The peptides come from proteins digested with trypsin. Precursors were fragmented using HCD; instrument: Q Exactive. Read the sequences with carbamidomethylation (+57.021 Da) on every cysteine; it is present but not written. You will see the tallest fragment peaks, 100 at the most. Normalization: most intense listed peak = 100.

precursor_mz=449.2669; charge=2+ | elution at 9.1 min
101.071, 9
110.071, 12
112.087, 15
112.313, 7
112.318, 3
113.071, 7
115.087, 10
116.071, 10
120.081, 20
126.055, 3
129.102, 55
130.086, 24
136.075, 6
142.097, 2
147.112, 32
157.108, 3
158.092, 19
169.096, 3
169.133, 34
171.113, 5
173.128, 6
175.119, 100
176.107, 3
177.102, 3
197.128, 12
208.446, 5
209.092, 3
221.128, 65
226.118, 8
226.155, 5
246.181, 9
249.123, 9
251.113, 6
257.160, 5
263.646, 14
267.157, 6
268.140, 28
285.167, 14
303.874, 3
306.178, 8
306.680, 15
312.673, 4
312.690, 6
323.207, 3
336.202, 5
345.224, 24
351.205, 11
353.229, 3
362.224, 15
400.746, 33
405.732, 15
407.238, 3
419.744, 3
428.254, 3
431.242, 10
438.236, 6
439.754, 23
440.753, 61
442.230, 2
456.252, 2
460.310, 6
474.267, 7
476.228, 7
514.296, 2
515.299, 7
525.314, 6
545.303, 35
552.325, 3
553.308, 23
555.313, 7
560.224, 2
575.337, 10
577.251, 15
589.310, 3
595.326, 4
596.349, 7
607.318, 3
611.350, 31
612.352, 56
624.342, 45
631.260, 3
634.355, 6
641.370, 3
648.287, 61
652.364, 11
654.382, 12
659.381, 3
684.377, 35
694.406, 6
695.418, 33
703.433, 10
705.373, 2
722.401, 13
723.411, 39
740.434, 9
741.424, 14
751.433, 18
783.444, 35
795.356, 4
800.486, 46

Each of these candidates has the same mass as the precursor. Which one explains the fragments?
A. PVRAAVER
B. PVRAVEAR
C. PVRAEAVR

Option C, PVRAEAVR.

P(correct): 0.99
Explained peaks: Imm-R-NH3 = 112.087, y_1-H2O = 157.108, y_1-NH3 = 158.092, a_2 = 169.133, y_1 = 175.119, b_2 = 197.128, y_2-NH3 = 257.160, b_6 2+ = 312.673, b_3-NH3 = 336.202, y_3 = 345.224, y_6 2+ = 351.205, b_3 = 353.229, b_4-NH3 = 407.238, prec-NH3 2+ = 440.753, y_4-H2O = 456.252, y_4 = 474.267, a_5 = 525.314, y_5 = 545.303, b_5 = 553.308, a_6 = 596.349, b_6-NH3 = 607.318, b_6 = 624.342, y_6-NH3 = 684.377, a_7 = 695.418, b_7 = 723.411, y_7-NH3 = 783.444